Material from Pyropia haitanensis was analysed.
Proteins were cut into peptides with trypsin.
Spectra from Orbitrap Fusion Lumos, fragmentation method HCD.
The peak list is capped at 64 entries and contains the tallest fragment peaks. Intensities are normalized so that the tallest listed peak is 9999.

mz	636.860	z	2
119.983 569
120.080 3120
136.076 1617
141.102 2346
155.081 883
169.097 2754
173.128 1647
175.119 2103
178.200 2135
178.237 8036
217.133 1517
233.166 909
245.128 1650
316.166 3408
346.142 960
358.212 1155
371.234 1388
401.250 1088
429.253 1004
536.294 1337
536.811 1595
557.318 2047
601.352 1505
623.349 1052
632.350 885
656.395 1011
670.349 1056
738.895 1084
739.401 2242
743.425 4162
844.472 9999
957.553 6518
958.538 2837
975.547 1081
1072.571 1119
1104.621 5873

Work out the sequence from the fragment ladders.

The precursor sits at m/z 636.860 with charge 2+, so the neutral mass is 1271.705 Da.

From the C-terminus, the y series, with water plus one proton (19.018) as its origin:
y1 175.119: +156.101 = R
y3 371.234: +196.115 = a gap consistent with P + V
y4 557.318: +186.084 = W
y5 656.395: +99.077 = V
y6 743.425: +87.030 = S
y7 844.472: +101.047 = T
y8 957.553: +113.081 = L/I
y9 1104.621: +147.068 = F
From the last y ion up to MH+: 168.09 = a gap consistent with A + P

b ladder, read from the N-terminal end, beginning with a proton (1.007):
b2 169.097: +168.090 = a gap consistent with A + P
b3 316.166: +147.069 = F
b4 429.253: +113.087 = L/I

The steps fix [168.090]FLTSVW[196.115]R, where a mass stands for residues that they leave open. L = Leu or Ile.

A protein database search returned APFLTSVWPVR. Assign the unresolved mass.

168.090: AP, 168.090 by calculation
196.115: PV, 196.121 by calculation
Total: 1271.703 Da calculated, 1271.705 Da from the precursor.

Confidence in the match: confident
Fragment assignments: {"y7": 844.47, "y8": 957.55, "y9": 1104.62, "y6": 743.43, "b3": 316.17, "immonium F": 120.08, "b2": 169.10, "a2": 141.10, "y1": 175.12, "y4": 557.32, "int PF": 245.13, "int PF-CO": 217.13, "y10++": 601.35, "y3": 371.23, "int PFL": 358.21, "y5": 656.40, "b4": 429.25}